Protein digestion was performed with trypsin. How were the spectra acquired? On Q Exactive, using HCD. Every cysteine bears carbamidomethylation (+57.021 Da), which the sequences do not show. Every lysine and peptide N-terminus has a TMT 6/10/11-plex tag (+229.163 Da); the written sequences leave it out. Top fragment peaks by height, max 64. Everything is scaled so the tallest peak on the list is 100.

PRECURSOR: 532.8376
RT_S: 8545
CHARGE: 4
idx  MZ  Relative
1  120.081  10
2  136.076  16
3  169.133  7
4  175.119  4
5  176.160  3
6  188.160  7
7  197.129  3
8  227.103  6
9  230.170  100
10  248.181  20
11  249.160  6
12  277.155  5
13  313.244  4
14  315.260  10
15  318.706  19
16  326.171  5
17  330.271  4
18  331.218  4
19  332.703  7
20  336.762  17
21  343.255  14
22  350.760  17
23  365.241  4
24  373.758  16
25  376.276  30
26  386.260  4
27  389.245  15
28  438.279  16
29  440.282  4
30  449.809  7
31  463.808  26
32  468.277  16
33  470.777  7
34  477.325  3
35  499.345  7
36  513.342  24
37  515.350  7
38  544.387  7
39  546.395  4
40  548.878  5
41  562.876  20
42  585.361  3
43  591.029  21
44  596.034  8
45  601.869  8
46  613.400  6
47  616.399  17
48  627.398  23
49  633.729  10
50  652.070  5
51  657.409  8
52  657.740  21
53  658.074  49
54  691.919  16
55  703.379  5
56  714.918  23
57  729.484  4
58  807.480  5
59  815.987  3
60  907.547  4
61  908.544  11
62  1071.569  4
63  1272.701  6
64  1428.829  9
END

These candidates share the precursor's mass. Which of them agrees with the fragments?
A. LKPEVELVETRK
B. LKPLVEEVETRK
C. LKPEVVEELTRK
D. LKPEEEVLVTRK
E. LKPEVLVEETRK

Answer: C, LKPEVVEELTRK. The matched b and y ions number 9 for A, 6 for B, 14 for C, 8 for D and 9 for E.

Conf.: 99%
Peaks accounted for: 230.170 -> cleaved tag, 315.260 -> a1, 326.171 -> PEV internal, 343.255 -> b1, 350.760 -> b2++, 365.241 -> y4-NH3++, 373.758 -> y4++, 376.276 -> y1, 438.279 -> y5++, 463.808 -> b4++, 513.342 -> b5++, 515.350 -> y2-NH3, 562.876 -> b6++, 596.034 -> y11+++, 601.869 -> y8++, 616.399 -> y3-NH3, 627.398 -> b7++, 691.919 -> b8++, 714.918 -> y10++, 729.484 -> y4-NH3, 1428.829 -> y10